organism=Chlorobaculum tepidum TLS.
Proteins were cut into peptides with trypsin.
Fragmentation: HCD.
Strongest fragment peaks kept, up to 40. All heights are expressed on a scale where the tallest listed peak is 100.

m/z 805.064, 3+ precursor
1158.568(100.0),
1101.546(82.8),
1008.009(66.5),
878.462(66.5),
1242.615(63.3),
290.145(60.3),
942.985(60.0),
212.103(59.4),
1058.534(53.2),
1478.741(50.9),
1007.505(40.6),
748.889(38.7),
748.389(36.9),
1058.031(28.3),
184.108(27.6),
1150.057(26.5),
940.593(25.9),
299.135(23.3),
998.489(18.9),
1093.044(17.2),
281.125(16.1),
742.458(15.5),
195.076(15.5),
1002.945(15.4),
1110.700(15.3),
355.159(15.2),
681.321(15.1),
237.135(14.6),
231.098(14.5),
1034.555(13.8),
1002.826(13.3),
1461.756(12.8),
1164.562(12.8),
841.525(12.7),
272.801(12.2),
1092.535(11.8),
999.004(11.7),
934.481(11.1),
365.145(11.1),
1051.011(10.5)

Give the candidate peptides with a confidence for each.
  PNSTEEFLPRPFGIFYVEDR	almost certain

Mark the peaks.
1158.568 = y19^2+; 1101.546 = y18^2+; 1008.009 = y16^2+ 13C; 878.462 = y14^2+; 1242.615 = y10; 290.145 = y2; 942.985 = y15^2+; 212.103 = b2; 1058.534 = y17^2+ 13C; 1478.741 = y12-17; 1007.505 = y16^2+; 748.889 = y12^2+ 13C; 748.389 = y12^2+; 1058.031 = y17^2+; 184.108 = a2; 1150.057 = y19-17^2+; 299.135 = b3; 998.489 = y8; 1093.044 = y18-18^2+ 13C; 281.125 = b3-18; 195.076 = b2-17; 681.321 = y5; 231.098 = internal-TE; 1092.535 = y18-18^2+